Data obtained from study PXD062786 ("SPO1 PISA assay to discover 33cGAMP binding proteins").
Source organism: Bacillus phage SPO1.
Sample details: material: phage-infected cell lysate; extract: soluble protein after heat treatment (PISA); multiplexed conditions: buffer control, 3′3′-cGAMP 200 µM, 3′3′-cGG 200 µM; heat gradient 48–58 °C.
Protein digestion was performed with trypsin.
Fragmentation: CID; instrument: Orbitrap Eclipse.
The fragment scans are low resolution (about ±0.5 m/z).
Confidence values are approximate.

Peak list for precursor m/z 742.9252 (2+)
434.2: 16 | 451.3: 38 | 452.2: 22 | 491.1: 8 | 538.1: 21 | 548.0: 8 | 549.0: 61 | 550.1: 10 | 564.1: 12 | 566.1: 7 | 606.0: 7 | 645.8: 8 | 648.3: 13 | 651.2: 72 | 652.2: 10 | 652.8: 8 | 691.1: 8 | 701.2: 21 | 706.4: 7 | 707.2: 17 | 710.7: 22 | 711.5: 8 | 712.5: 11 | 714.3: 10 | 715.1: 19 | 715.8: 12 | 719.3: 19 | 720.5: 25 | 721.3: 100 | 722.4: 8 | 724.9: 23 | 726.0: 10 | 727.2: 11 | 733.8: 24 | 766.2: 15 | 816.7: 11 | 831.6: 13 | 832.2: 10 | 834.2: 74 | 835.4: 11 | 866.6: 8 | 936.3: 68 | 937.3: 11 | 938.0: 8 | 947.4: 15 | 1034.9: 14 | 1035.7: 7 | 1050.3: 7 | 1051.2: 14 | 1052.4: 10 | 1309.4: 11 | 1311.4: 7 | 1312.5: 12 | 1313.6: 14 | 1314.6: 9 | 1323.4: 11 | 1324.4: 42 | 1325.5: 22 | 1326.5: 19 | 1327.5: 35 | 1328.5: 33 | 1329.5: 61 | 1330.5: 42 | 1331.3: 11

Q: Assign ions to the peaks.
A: 451.3 [y1], 564.1 [y2], 936.3 [y6], 434.2 [b1], 549.0 [b2], 606.0 [b3], 707.2 [b4], 733.8 [parent-H2O^2+], 550.1 [b2 M+1], 937.3 [y6 M+1]

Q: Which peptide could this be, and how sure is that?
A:
1. (tmtpro)-EDGTVDIK(tmtpro)	fairly high, 95%

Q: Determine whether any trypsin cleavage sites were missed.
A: None present.

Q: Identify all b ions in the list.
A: b1, b2, b3 and b4.